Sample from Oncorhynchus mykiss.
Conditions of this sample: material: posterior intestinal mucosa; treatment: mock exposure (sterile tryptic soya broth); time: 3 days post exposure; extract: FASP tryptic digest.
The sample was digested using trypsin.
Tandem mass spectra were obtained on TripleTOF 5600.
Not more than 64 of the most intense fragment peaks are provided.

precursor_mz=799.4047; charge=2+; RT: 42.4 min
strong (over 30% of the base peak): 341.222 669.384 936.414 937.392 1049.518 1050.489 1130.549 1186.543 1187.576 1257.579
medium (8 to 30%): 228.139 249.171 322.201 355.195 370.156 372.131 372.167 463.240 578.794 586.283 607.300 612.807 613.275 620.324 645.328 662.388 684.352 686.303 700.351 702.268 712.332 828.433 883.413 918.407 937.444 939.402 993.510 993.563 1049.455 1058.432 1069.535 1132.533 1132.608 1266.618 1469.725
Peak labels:
  341.222 b(4)+
  662.388 b(7)+
  918.407 y(7)-H2O+
  936.414 y(7)+
  1049.518 b(10)+
  1186.543 y(9)+
  1257.579 y(10)+
  1469.725 y(12)+
Matches:
  AGVLAHLEEERDMK [90%]
Monoisotopic mass: 1596.7930 Da | Matched intensity: 27% | Order taken from the database: A1-G2, V3-L4, H6-L7, R11-K14